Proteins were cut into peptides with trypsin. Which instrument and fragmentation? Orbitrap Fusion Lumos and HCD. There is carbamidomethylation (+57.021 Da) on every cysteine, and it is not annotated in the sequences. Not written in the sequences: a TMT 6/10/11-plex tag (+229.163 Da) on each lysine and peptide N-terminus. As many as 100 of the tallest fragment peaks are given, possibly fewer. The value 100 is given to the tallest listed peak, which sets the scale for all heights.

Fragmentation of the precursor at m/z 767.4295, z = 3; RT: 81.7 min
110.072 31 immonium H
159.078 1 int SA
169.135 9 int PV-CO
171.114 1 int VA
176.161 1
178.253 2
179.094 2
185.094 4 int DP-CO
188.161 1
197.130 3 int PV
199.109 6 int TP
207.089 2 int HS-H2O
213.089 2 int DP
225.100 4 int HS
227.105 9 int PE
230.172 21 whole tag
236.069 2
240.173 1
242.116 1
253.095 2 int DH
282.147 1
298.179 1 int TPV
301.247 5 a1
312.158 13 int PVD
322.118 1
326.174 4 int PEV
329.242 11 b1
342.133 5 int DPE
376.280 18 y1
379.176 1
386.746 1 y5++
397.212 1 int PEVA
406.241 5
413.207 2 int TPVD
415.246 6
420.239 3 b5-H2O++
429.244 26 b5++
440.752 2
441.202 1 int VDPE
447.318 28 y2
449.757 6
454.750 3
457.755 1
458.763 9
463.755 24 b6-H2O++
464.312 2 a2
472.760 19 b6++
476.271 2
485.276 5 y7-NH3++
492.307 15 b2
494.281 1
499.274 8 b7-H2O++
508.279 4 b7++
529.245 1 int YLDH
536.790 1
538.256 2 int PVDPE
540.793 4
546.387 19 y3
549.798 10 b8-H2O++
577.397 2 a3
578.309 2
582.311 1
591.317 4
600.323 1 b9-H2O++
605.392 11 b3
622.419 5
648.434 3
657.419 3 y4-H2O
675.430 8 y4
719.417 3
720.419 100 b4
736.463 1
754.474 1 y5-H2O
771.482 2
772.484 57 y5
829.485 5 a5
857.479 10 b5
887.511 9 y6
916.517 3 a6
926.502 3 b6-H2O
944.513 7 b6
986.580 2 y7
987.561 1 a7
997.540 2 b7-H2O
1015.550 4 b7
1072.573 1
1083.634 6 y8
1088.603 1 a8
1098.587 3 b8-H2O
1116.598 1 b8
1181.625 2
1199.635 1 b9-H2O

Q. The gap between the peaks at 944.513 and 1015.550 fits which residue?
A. Taking the difference yields 71.037, in agreement with alanine (A), residue mass 71.037.

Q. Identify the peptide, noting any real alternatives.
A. VYLDHSATTPVDPEVAK
Confidence: high

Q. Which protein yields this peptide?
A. Cysteine desulfurase IscS (iscS, B8FQR1), residues 4 to 20.